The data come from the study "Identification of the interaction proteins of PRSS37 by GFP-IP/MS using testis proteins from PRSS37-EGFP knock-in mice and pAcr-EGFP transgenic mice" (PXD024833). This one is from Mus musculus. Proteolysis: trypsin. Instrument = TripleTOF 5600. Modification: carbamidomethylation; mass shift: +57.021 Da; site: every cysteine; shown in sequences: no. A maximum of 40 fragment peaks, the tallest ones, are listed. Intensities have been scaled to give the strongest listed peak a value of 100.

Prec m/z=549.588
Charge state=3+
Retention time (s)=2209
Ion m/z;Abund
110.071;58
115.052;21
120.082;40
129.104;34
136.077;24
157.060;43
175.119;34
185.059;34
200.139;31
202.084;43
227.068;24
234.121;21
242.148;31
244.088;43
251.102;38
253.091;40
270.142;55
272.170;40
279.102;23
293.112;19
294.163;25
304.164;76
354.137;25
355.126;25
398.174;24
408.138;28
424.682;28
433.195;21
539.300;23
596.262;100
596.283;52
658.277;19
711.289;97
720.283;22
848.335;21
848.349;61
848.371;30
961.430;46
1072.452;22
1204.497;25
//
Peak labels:
175.12	y1 +R
304.16	y2 +E
596.26	y4 +YE
711.29	y5 +D
848.35	y6 +H
424.68	y6²⁺
961.43	y7 +L
202.08	b2 +SN
1072.45	y8-NH3
658.28	y10-NH3²⁺
242.15	int. LQ
253.09	int. HD
293.11	int. YE
408.14	int. DYE
110.07	Imm-H
136.08	Imm-Y
Assignment: SNLQDQLHDYEER - near certain, 99%
Modified residues: none
Elemental formula: C68H103N21O27
Matched intensity: 50%
Cleavages seen: 7 of 12
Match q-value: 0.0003
Protein match: Coiled-coil domain-containing protein 39 (Ccdc39, Q9D5Y1)
Location: 39-51
Organism: Mus musculus
Residues the ladder does not order: S1-N2, L3-Q6, Y10-E11